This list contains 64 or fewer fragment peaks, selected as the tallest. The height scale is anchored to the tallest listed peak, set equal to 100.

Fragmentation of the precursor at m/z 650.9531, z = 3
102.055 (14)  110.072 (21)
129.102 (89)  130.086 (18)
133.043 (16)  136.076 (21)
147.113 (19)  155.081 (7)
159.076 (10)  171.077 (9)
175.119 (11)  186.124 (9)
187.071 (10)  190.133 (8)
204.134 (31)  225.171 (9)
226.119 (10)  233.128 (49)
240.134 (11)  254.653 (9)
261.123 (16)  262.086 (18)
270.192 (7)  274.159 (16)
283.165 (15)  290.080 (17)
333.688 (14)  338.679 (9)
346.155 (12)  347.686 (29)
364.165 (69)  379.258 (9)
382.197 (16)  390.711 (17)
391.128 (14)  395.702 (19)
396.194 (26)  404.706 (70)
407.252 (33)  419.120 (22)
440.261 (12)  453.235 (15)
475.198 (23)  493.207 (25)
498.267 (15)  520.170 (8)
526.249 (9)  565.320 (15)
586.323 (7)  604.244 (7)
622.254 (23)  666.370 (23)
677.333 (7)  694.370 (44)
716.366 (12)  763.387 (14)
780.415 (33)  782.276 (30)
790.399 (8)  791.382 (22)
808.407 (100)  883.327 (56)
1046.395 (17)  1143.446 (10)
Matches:
- RIHTGENPYTC[+57.0215]EEC[+57.0215]GK, probability 99%
Mods: carbamidomethylation on C11 and carbamidomethylation on C14
Chemical formula: C79H123N25O29S2
Explained intensity: 86%
Bond coverage: 14 of 15
Fragment assignments:
102.055: imm E
110.072: imm H
129.102: y1-H2O
130.086: y1-NH3
133.043: imm C(cam)
136.076: imm Y
147.113: y1
159.076: internal-TG
186.124: y2-H2O
187.071: internal-GE
204.134: y2
233.128: internal-PY-CO
254.653: b4²⁺
261.123: internal-PY
262.086: internal-TC[+57.0215]
270.192: b2
274.159: b5-H2O²⁺
283.165: b5²⁺
290.080: internal-C[+57.0215]E
338.679: b6-H2O²⁺
346.155: y3-H2O
347.686: b6²⁺
364.165: y3
379.258: a3
391.128: internal-TC[+57.0215]E
395.702: b7-H2O²⁺
396.194: b7-NH3²⁺
404.706: b7²⁺
407.252: b3
453.235: b8²⁺
475.198: y4-H2O
493.207: y4
520.170: internal-TC[+57.0215]EE
526.249: b9-NH3²⁺
565.320: b5
604.244: y5-H2O
622.254: y5
666.370: a6
677.333: b6-NH3
694.370: b6
780.415: a7
782.276: y6
790.399: b7-H2O
791.382: b7-NH3
808.407: b7
883.327: y7
1046.395: y8
1143.446: y9

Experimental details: Sample details: run type: standard. Fragmentation was carried out by HCD. Source: synthetic peptides.